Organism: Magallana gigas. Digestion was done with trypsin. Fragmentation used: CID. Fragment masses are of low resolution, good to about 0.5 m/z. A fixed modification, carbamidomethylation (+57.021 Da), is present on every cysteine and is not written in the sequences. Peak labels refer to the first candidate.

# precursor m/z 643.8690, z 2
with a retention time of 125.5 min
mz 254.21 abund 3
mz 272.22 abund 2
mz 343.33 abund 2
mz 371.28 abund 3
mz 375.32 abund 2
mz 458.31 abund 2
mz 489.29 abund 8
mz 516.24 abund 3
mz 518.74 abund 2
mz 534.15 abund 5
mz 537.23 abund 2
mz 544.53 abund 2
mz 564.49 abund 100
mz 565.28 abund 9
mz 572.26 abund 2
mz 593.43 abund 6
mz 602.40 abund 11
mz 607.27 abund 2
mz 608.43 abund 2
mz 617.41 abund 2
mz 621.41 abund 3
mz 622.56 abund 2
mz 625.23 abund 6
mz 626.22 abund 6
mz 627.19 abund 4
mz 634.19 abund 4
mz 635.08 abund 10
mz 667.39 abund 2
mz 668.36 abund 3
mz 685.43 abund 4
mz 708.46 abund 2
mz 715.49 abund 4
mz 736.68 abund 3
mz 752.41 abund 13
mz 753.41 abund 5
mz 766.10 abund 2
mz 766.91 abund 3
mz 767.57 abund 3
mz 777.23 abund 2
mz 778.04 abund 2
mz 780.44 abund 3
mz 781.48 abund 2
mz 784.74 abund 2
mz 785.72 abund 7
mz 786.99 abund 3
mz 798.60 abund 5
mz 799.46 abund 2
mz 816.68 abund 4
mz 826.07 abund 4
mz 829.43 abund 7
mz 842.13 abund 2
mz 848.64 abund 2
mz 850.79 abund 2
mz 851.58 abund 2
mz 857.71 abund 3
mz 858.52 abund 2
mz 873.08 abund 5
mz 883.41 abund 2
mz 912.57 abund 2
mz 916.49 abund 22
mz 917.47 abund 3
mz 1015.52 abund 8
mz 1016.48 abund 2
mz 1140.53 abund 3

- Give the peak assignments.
  254.21 [b3-H2O], 272.22 [b3], 371.28 [b4], 458.31 [b5], 489.29 [y4], 564.49 [y10 2+], 572.26 [b6], 602.40 [y5], 635.08 [prec-H2O 2+], 667.39 [b7-H2O], 668.36 [b7-NH3], 685.43 [b7], 715.49 [y6], 780.44 [b8-H2O], 798.60 [b8], 799.46 [b8 M+1], 829.43 [y7], 912.57 [b9], 916.49 [y8], 917.47 [y8 M+1], 1015.52 [y9], 1016.48 [y9 M+1], 1140.53 [b11]

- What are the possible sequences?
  {"ASIVSNIINDLK": "99%"}

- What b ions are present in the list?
  b3, b4, b5, b6, b7, b8, b9 and b11.

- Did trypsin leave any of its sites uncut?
  The peptide contains none.

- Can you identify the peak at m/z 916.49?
  m/z 916.49 is due to y8, that is, the last 8 residues (SNIINDLK), charge 1+.

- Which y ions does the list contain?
  y4, y5, y6, y7, y8, y9 and y10.